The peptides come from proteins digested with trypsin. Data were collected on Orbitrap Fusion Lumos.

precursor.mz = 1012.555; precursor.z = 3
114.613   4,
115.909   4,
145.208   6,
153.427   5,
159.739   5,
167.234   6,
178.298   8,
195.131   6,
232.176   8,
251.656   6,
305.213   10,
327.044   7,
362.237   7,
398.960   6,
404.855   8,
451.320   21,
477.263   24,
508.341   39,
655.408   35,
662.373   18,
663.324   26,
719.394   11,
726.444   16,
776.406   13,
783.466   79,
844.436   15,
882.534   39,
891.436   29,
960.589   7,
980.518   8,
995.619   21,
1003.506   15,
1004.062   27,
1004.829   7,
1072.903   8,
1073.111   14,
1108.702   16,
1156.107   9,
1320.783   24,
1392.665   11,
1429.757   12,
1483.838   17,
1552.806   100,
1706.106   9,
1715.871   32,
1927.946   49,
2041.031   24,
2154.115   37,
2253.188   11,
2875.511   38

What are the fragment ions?
mz,ion
451.32,y1
508.34,y2
655.41,y3
726.44,y4
783.47,y5
882.53,y6
995.62,y7
1108.70,y8
1320.78,y10
1483.84,y11
1073.11,y14²⁺
362.24,b1
477.26,b2
663.32,b4
776.41,b5
891.44,b6
662.37,b7²⁺
719.39,b8²⁺
1552.81,b9
1715.87,b10
1927.95,b12
2041.03,b13
2154.12,b14
2253.19,b15
305.21,tag ion

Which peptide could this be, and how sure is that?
{"(tmtpro)-GDADIDK(tmtpro)NDYPDLLVGAFGK(tmtpro)": 0.99}

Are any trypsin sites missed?
1, after K7.

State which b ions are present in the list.
b1, b2, b4, b5, b6, b7, b8, b9, b10, b12, b13, b14 and b15.

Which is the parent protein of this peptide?
Integrin alpha-8 (Itga8, A2ARA8), residues 455 to 474.